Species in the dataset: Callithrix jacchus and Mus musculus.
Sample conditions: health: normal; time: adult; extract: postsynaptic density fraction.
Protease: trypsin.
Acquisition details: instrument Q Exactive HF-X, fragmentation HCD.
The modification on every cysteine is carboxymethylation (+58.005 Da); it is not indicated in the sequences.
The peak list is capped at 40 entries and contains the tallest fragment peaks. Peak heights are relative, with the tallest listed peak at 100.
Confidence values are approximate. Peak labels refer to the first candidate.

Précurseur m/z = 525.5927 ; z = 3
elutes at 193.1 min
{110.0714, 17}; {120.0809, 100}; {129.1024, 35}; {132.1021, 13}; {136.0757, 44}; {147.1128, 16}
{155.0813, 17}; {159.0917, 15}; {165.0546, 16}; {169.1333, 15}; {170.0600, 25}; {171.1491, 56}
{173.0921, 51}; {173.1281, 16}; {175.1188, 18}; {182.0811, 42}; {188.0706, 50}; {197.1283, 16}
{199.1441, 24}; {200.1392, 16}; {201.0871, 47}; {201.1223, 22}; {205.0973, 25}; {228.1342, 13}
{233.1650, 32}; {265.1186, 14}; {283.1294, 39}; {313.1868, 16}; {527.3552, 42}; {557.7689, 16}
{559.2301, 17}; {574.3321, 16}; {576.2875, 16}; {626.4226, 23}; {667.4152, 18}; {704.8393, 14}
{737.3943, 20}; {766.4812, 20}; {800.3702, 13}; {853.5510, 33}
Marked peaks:
- 147.11: y1
- 559.23: y4
- 800.37: y6
- 557.77: y10++
- 201.09: b2
- 129.10: y1-H2O
- 173.09: a2
- 110.07: imm H
- 120.08: imm F
Proposed peptide: AEFLGSGLLQHNCK [0.90]
Modified residues: only the fixed ones | Mass error: +0.2 ppm | Intensity explained: 29% | Cleavages seen: 5 of 13 | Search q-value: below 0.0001 | Protein match: Long-chain-fatty-acid--CoA ligase (ACSL6, U3D011) | Species: Callithrix jacchus | Measured neutral mass: 1573.756 Da
Another precursor seems to contribute: VVNIVPVIAK (2+), giving b2 199.14, b3 313.19, y5 527.36, y6 626.42, y8 853.55